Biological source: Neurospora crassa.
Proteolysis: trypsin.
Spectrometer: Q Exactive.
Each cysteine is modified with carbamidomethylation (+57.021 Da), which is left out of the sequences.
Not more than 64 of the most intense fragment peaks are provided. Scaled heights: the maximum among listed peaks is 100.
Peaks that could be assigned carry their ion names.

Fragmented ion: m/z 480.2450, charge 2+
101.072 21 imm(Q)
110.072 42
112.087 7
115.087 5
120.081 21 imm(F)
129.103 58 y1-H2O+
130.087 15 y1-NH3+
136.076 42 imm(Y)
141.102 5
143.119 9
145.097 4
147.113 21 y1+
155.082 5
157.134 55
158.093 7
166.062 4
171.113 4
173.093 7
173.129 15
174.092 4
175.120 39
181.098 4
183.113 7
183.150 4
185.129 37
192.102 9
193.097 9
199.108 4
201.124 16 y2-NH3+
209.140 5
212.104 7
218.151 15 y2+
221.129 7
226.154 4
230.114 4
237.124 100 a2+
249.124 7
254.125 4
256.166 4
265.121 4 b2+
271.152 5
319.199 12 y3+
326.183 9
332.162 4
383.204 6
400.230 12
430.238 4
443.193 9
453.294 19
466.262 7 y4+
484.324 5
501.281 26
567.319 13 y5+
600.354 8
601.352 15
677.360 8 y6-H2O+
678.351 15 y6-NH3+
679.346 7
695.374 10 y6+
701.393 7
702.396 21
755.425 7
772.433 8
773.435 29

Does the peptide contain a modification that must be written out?
None to report.

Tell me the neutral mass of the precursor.
958.475 Da. Working: subtract the proton mass 1.00728 from the m/z, then multiply by 2.

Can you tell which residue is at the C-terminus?
Lysine [K].

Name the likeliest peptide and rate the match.
TYQTFTAK
ID confidence: confident, 99%

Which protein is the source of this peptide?
WD repeat containing protein 36 (NCU07011, Q7S8D5), residues 930 to 937.

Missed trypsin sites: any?
No, none.

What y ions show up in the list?
y1, y2, y3, y4, y5 and y6.

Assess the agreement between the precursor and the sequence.
Expected m/z 480.2453; deviation -0.6 ppm.